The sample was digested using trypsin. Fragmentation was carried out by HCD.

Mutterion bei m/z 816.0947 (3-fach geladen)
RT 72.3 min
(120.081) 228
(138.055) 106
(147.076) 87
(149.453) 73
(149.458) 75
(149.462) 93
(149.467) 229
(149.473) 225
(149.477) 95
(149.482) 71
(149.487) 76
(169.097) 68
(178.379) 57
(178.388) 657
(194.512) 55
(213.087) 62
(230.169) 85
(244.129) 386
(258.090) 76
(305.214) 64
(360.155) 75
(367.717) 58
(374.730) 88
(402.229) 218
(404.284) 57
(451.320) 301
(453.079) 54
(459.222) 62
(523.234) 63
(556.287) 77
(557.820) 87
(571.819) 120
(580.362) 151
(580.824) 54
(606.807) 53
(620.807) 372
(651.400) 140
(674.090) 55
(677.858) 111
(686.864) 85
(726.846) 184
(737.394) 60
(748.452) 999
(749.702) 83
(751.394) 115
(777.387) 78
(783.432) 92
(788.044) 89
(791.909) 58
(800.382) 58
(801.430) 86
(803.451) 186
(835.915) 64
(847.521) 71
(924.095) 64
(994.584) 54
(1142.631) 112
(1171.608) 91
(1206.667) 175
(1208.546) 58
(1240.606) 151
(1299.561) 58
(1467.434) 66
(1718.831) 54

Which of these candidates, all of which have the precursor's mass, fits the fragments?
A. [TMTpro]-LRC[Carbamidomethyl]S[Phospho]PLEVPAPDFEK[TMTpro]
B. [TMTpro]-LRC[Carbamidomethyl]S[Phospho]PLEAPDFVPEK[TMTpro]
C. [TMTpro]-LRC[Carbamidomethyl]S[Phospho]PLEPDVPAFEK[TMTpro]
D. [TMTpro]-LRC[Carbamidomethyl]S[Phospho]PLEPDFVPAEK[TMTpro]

D: [TMTpro]-LRC[Carbamidomethyl]S[Phospho]PLEPDFVPAEK[TMTpro]. b and y ion matches: 7 for A, 8 for B, 9 for C and 14 for D.

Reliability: 0.99
Annotation: 120.081 [F immonium], 169.097 [int PA], 213.087 [int PD], 305.214 [tag ion], 360.155 [int PDF], 367.717 [b3^2+], 374.730 [y4^2+], 402.229 [b4-98^2+], 451.320 [y1], 459.222 [int PDFV], 556.287 [b6^2+], 571.819 [b7-98^2+], 580.362 [y2], 620.807 [b7^2+], 651.400 [y3], 677.858 [b9-98^2+], 726.846 [b9^2+], 748.452 [y4], 751.394 [b10-98^2+], 783.432 [prec-98^3+], 800.382 [b10^2+], 803.451 [b4-98], 847.521 [y5], 994.584 [y6], 1142.631 [b7-98], 1206.667 [y8], 1240.606 [b7]